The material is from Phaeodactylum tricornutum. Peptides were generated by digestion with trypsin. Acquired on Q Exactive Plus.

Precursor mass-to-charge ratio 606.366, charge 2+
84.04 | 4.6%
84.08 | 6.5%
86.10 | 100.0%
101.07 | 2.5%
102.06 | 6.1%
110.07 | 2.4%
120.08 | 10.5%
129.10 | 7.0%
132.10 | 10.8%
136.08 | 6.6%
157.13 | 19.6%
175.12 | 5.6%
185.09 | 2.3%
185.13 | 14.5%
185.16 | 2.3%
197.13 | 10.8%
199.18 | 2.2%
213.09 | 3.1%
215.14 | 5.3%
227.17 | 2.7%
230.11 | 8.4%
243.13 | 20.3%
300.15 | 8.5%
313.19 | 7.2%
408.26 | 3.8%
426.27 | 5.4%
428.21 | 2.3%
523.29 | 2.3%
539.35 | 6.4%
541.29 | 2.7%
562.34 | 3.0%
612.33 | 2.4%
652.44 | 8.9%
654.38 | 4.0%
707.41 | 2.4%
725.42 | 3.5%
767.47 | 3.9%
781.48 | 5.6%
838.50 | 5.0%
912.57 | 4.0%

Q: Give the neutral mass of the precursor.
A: 1210.717 Da, the result of (m/z minus 1.00728) times 2.

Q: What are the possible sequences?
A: IADPSKLLLEI (confident)

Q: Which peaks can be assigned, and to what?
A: y1 = 132.10; y7++ = 408.26; y8 = 912.57; b2 = 185.13; b3 = 300.15; b6 = 612.33; b7 = 725.42; b8 = 838.50; y2-H2O = 243.13; b7-H2O = 707.41; a2 = 157.13; int PS = 185.09; int LL-CO = 199.18; int DP = 213.09; int LL = 227.17; int PSK = 313.19; int PSKL = 426.27; int DPSK = 428.21; int PSKLL = 539.35; int PSKLLL = 652.44; imm. E-H2O = 84.04; imm. K-NH3 = 84.08; imm. L/I = 86.10; imm. E = 102.06

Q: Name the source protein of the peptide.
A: dihydrolipoyllysine-residue succinyltransferase (PTTT1_LOCUS31782, A0A8J9SZL0), residues 369 to 379.

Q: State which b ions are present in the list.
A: b2, b3, b6, b7 and b8.

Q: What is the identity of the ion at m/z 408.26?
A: The signal at m/z 408.26 is annotated y7++: the last 7 residues (SKLLLEI), charge 2+.

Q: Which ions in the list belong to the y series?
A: y1, y7 and y8.